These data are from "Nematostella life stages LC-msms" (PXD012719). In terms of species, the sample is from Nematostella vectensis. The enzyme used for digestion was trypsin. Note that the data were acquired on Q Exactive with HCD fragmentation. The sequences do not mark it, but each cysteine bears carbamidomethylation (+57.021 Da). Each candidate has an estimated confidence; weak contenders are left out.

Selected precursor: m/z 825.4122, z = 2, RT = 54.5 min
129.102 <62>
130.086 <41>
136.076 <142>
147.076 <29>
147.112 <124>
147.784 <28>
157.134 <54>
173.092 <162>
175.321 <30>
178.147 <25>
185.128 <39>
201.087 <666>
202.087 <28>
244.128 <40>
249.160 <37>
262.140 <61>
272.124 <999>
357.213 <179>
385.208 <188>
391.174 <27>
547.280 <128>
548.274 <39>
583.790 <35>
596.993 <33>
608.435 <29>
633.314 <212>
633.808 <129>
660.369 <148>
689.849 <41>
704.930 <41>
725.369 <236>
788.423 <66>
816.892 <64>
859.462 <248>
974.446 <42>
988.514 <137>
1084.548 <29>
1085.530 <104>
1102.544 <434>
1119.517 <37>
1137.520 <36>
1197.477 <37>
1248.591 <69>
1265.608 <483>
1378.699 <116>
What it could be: {"AEALYNEAQIREDK": "99%"}
Mods: none | Elemental formula: C70H112N20O26 | Explained intensity: 90% | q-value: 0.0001
Fragment annotation:
- 129.102: y1-H2O
- 130.086: y1-NH3
- 136.076: immonium Y
- 147.112: y1
- 157.134: AL-CO internal
- 173.092: a2
- 185.128: AL internal
- 201.087: b2
- 244.128: a3
- 262.140: y2
- 272.124: b3
- 357.213: a4
- 385.208: b4
- 547.280: y4
- 548.274: b5
- 633.314: y10²⁺
- 660.369: y5
- 689.849: y11²⁺
- 725.369: y12²⁺
- 788.423: y6
- 816.892: precursor-NH3²⁺
- 859.462: y7
- 988.514: y8
- 1084.548: y9-H2O
- 1085.530: b10-H2O
- 1102.544: y9
- 1248.591: y10-NH3
- 1265.608: y10
- 1378.699: y11